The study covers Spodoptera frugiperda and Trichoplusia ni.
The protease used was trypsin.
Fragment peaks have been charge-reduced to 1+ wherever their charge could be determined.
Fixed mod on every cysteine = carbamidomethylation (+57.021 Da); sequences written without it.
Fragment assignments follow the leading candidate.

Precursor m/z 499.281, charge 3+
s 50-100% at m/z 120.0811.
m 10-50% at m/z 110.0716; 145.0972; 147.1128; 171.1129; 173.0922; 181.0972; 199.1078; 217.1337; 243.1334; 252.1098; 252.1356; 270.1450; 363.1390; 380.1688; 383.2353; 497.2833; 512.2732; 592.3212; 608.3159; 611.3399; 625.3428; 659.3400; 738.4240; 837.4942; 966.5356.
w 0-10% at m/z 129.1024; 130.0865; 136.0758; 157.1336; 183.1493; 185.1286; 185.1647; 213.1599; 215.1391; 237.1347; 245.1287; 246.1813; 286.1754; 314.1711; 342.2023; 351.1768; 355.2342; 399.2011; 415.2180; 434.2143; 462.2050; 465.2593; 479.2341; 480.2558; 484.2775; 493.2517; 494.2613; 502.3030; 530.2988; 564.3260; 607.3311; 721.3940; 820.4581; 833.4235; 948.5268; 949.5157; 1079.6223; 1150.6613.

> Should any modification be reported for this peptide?
No, none.

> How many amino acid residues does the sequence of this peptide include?
13 amino acid residues.

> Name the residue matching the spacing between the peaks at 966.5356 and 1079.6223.
The residue matching the gap of 113.0867 is leucine or isoleucine (L/I), residue mass 113.0841.

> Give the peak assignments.
147.1128: y1+ +K, 246.1813: y2+ +V, 497.2833: y4+ +NH, 625.3428: y5+ +Q, 738.4240: y6+ +L, 837.4942: y7+ +V, 966.5356: y8+ +E, 1079.6223: y9+ +L, 1150.6613: y10+ +A, 245.1287: b2+ +FP, 530.2988: b5+ +TAL, 659.3400: b6+ +E, 129.1024: y1-H2O+, 130.0865: y1-NH3+, 480.2558: y4-NH3+, 608.3159: y5-NH3+, 721.3940: y6-NH3+, 948.5268: y8-H2O+, 949.5157: y8-NH3+, 399.2011: b4-H2O+, 217.1337: a2+, 502.3030: a5+, 145.0972: int(TA-CO), 157.1336: int(AL-CO), 171.1129: int(PT-CO), 173.0922: int(TA), 181.0972: int(PT-H2O), 185.1286: int(AL), 185.1647: int(VL-CO), 199.1078: int(PT), 213.1599: int(VL), 215.1391: int(LE-CO), 237.1347: int(HV), 243.1334: int(LE), 252.1098: int(NH), 252.1356: int(PTA-H2O), 270.1450: int(PTA), 286.1754: int(TAL), 314.1711: int(ALE), 342.2023: int(LEV), 351.1768: int(NHV), 380.1688: int(QNH), 415.2180: int(TALE), 479.2341: int(QNHV), 493.2517: int(LQNH), 512.2732: int(PTALE), 611.3399: int(PTALEV), 110.0716: immonium H, 120.0811: immonium F

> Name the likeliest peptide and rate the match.
FPTALEVLQNHVK
Assignment confidence: 0.99